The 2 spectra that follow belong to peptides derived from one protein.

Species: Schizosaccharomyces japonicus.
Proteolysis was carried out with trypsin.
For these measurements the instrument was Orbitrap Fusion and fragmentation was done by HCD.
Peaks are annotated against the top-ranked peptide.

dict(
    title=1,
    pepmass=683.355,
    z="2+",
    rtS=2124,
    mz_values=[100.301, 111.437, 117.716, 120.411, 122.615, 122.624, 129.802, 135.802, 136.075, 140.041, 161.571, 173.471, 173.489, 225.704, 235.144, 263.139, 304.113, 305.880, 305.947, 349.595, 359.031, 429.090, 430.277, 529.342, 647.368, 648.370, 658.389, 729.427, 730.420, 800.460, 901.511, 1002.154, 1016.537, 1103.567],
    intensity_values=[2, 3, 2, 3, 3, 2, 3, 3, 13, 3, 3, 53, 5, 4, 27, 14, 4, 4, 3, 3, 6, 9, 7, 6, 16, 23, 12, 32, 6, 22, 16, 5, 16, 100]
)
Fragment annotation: 430.277 -> y4; 529.342 -> y5; 658.389 -> y6; 729.427 -> y7; 800.460 -> y8; 901.511 -> y9; 1016.537 -> y10; 1103.567 -> y11; 263.139 -> b2; 235.144 -> a2; 304.113 -> int SDT; 136.075 -> immonium Y
Possible sequences: {"YVSDTAAEVAAIR": 0.99}

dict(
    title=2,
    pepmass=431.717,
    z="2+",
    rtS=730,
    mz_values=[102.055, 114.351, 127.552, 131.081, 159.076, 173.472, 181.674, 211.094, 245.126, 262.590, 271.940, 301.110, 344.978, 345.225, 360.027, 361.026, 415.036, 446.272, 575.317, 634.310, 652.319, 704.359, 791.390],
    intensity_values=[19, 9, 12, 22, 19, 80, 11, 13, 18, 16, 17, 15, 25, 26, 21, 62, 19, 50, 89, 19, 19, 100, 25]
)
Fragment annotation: 345.225 -> y3; 446.272 -> y4; 575.317 -> y5; 704.359 -> y6; 791.390 -> y7; 159.076 -> b2; 131.081 -> a2; 102.055 -> immonium E
Possible sequences: {"ASEETGIR": 0.99}

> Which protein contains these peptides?
C-1-tetrahydrofolate synthase, cytoplasmic (thf1, B6K627).

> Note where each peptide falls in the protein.
ASEETGIR (57-64), YVSDTAAEVAAIR (761-773).

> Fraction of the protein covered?
Residues covered: 21; residues in the protein: 937; coverage: 2%.